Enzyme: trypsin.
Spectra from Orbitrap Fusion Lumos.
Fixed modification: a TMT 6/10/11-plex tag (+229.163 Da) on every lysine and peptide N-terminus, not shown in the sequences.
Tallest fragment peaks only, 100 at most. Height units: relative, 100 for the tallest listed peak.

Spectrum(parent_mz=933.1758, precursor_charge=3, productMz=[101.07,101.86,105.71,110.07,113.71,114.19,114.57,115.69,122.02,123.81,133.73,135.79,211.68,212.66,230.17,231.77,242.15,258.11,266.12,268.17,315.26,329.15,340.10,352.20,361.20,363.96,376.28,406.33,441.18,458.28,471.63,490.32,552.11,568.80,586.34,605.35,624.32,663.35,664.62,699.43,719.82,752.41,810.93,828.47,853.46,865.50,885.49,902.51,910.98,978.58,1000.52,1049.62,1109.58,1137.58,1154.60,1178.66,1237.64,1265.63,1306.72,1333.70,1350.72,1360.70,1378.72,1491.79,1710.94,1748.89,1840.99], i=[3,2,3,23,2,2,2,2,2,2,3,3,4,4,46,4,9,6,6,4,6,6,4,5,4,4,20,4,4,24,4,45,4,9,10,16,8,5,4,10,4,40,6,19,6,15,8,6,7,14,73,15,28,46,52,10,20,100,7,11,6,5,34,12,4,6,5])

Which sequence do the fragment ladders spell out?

Since the precursor at m/z 933.1758 has charge 3+, its neutral mass is 2796.506 Da.

y series, read from the C-terminus, beginning at water plus a proton (19.018):
y1 376.28: +357.26 = K(+229.16)
y2 490.32: +114.04 = N
y3 605.35: +115.03 = D
y4 752.41: +147.06 = F
y5 865.50: +113.09 = L/I
y6 978.58: +113.08 = L/I
y7 1049.62: +71.04 = A
y8 1178.66: +129.04 = E
y9 1306.72: +128.06 = Q
From the last y ion to the whole peptide (MH+): 1490.79 = a gap, left open

b ions read from the N-terminal end; the starting point is a proton (1.007):
b2 458.28: +457.27 = a gap, perhaps D + L/I, or E + V, or M + P, after taking off the terminal +229.16
b3 586.34: +128.06 = Q
b4 699.43: +113.09 = L/I
b5 828.47: +129.04 = E
b6 885.49: +57.02 = G
b7 1000.52: +115.03 = D
b8 1137.58: +137.06 = H
b9 1265.63: +128.05 = Q
b10 1378.72: +113.09 = L/I
b11 1491.79: +113.07 = L/I
b13 1748.89: +257.10 = a gap, perhaps A + W, or E + Q

These singly charged ions give only part of the sequence: (457.27 Da)QLEGDHQLLQEALLFDNK. Mass does not tell L from I, so L stands for either.

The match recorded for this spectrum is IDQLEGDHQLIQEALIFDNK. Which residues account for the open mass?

457.27 Da is (tmt)-ID, whose residues add up to 457.274.
Whole peptide: calculated 2796.506 Da, measured 2796.506.

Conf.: 99%
Fragment assignments: 376.28 = y1 +K; 490.32 = y2 +N; 605.35 = y3 +D; 752.41 = y4 +F; 865.50 = y5 +I; 978.58 = y6 +L; 1049.62 = y7 +A; 1178.66 = y8 +E; 1306.72 = y9 +Q; 458.28 = b2 +ID; 586.34 = b3 +Q; 699.43 = b4 +L; 828.47 = b5 +E; 885.49 = b6 +G; 1000.52 = b7 +D; 1137.58 = b8 +H; 1265.63 = b9 +Q; 1378.72 = b10 +L; 1491.79 = b11 +I; 1748.89 = b13 +QE; 1154.60 = b18²⁺; 624.32 = b9-H2O²⁺; 1360.70 = b10-H2O; 315.26 = a1; 1109.58 = a8; 1237.64 = a9; 1350.72 = a10; 242.15 = internal QL; 258.11 = internal QE; 266.12 = internal HQ; 329.15 = internal QEA; 101.07 = immonium Q; 110.07 = immonium H; 230.17 = whole tag